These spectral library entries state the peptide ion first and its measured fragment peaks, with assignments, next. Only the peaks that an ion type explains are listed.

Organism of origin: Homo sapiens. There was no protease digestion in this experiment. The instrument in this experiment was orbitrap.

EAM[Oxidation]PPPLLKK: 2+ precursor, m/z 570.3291
84.0450, 2 <imm E-H2O>
84.0814, 5 <imm K-NH3>
86.0972, 7 <imm L/I>
102.0548, 2 <a1>
129.1024, 16 <y1-H2O>
130.0868, 4 <y1-NH3>
147.1131, 8 <y1>
173.0923, 6 <a2>
183.0763, 4 <b2-H2O>
195.1126, 1 <int PP>
201.0876, 8 <b2>
211.1438, 2 <int PL>
217.1003, 1 <int M[Oxidation]P-CO>
242.1860, 1 <int LK>
245.0961, 1 <int M[Oxidation]P>
275.2083, 4 <y2>
284.1250, 7 <b3-CH4SO>
330.1132, 37 <b3-H2O>
348.1224, 10 <b3>
405.2515, 4 <int PPPL>
518.3363, 7 <int PPPLL>
549.3735, 3 <int PPLLK>
598.4315, 8 <y5>
646.4291, 9 <int PPPLLK>
695.4766, 30 <y6>
792.5312, 100 <y7>
939.5748, 10 <y8>
Conf.: near certain

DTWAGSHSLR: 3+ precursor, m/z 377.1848
86.0973, 21 <imm L/I>
110.0720, 18 <imm H>
112.0870, 5 <imm R-NH3>
129.0659, 8 <int AG>
158.0951, 10 <y1-NH3>
159.0917, 64 <imm W>
175.1191, 29 <y1>
183.1130, 3 <int SL-H2O>
189.0872, 44 <a2>
199.0702, 3 <b2-H2O>
201.1235, 6 <int SL>
217.0819, 12 <b2>
225.1001, 3 <int SH>
230.1280, 8 <int WA-CO>
247.6446, 2 <y4-H2O++>
256.6512, 23 <y4++>
258.1230, 3 <int WA>
288.2016, 6 <y2>
291.1596, 4 <y5-H2O++>
319.6723, 4 <y6-H2O++>
355.1943, 13 <y7-H2O++>
369.1559, 2 <b7-H2O++>
375.2341, 23 <y3>
457.2336, 7 <y8++>
512.2928, 10 <y4>
656.3463, 66 <y6>
727.3834, 100 <y7>
896.4395, 62 <y8-NH3>
Conf.: near certain